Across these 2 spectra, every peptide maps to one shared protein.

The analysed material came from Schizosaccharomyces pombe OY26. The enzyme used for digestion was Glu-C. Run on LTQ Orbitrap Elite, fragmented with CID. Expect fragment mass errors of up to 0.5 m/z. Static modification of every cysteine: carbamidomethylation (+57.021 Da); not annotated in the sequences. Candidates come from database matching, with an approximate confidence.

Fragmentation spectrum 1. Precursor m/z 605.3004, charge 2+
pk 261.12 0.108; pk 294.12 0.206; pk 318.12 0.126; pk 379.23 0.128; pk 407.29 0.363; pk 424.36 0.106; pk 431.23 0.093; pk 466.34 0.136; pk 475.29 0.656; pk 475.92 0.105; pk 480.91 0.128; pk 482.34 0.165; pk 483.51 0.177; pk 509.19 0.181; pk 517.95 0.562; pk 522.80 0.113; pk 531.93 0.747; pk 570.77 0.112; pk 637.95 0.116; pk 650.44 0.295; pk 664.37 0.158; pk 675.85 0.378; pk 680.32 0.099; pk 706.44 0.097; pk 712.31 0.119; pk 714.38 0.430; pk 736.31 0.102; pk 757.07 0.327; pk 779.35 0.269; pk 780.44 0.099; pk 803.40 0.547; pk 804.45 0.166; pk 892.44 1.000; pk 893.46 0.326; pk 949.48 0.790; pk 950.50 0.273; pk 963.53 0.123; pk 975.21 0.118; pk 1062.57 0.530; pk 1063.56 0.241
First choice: VGHLPCDIGLE
Estimated probability: 0.99
Peak assignments:
261.12 → y2
294.12 → b3
318.12 → y3
379.23 → a4
407.29 → b4
431.23 → y4
475.29 → b9^2
531.93 → b10^2
664.37 → b6
706.44 → y6
779.35 → b7
780.44 → b7+i
803.40 → y7
804.45 → y7+i
892.44 → b8
893.46 → b8+i
949.48 → b9
950.50 → b9+i
1062.57 → b10
1063.56 → b10+i

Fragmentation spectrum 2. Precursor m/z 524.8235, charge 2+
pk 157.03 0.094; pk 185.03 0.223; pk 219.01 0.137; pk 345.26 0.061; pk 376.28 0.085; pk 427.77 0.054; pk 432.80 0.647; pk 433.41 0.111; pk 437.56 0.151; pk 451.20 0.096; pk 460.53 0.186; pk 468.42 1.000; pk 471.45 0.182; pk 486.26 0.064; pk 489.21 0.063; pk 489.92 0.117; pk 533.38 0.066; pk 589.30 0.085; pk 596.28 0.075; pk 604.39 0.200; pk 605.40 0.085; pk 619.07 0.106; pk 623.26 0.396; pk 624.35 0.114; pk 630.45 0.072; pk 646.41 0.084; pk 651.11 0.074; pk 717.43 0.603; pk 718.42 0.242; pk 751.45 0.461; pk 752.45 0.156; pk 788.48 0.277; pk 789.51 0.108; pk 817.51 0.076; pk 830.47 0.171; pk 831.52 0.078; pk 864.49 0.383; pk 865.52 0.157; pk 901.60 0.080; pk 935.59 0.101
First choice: IALKKYLAE
Estimated probability: 0.98
Peak assignments:
157.03 → a2
185.03 → b2
219.01 → y2
376.28 → y6^2
432.80 → y7^2
451.20 → b8^2
468.42 → y8^2
623.26 → y5
624.35 → y5+i
717.43 → b6
718.42 → b6+i
751.45 → y6
752.45 → y6+i
830.47 → b7
831.52 → b7+i
864.49 → y7
865.52 → y7+i
901.60 → b8
935.59 → y8

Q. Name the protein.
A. Probable phosphatase SPAC5H10.03 (SPAC5H10.03, Q09676).

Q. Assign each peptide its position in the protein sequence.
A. IALKKYLAE (73-81), VGHLPCDIGLE (98-108).

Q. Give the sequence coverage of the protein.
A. They cover 9% of the protein, 20 of its 219 residues.